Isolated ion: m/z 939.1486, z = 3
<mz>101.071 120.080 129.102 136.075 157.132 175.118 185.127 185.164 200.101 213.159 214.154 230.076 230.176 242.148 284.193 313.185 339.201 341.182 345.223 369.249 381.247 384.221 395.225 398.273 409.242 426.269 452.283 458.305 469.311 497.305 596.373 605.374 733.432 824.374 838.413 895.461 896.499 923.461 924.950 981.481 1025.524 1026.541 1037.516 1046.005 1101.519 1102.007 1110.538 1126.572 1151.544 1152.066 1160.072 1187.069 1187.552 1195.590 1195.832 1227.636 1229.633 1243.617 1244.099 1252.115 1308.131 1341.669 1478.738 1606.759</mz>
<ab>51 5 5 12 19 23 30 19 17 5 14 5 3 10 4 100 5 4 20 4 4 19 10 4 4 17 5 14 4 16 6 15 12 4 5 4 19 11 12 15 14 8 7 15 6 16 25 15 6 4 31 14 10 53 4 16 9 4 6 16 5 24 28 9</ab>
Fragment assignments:
m/z 101.071: imm(Q)
m/z 120.080: imm(F)
m/z 136.075: imm(Y)
m/z 157.132: a(2)
m/z 175.118: y(1)
m/z 185.127: b(2)
m/z 200.101: int AQ
m/z 214.154: int QL-CO
m/z 242.148: int QL
m/z 284.193: int LAV
m/z 313.185: b(3)
m/z 345.223: y(3)
m/z 384.221: int AQLA
m/z 398.273: a(4)
m/z 409.242: b(4)-NH3
m/z 426.269: b(4)
m/z 458.305: y(4)
m/z 469.311: a(5)
m/z 497.305: b(5)
m/z 596.373: b(6)
m/z 605.374: y(5)
m/z 733.432: y(6)
m/z 896.499: y(7)
m/z 924.950: y(15)²⁺
m/z 981.481: y(16)²⁺
m/z 1025.524: y(8)
m/z 1046.005: y(17)²⁺
m/z 1101.519: y(18)-H2O²⁺
m/z 1102.007: y(18)-NH3²⁺
m/z 1110.538: y(18)²⁺
m/z 1126.572: y(9)
m/z 1151.544: y(19)-NH3²⁺
m/z 1160.072: y(19)²⁺
m/z 1187.069: y(20)-NH3²⁺
m/z 1195.590: y(20)²⁺
m/z 1227.636: y(10)
m/z 1243.617: y(21)-NH3²⁺
m/z 1252.115: y(21)²⁺
m/z 1341.669: y(11)
m/z 1478.738: y(12)
ID: LAQLAVEELNQQHNTTEYQFIAVR (confidence 99%)
Formula: C124H195N35O40 | Monoisotopic mass: 2814.4301 Da | Precursor mass error: -2.2 ppm | Explained intensity: 83% | Backbone bonds with an ion: 19 of 23 | Protein match: NH(3)-dependent NAD(+) synthetase (nadE, Q9KMW1) | Organism: Vibrio cholerae | Neutral mass: 2814.424 Da | Residues the ladder does not order: L1-A2, N10-Q12, A22-V23

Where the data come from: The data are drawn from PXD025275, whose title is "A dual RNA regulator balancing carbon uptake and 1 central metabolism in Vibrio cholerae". Sampled organism(s): Vibrio cholerae O1 biovar El Tor str. N16961. The sample: material: cell lysate immunoprecipitate; genotype: wild type with empty vector control; treatment: anti-FLAG pull-down; medium: LB; time: mid-log phase. Proteins were cut into peptides with trypsin. Mass spectrometer Q Exactive Plus, fragmentation HCD.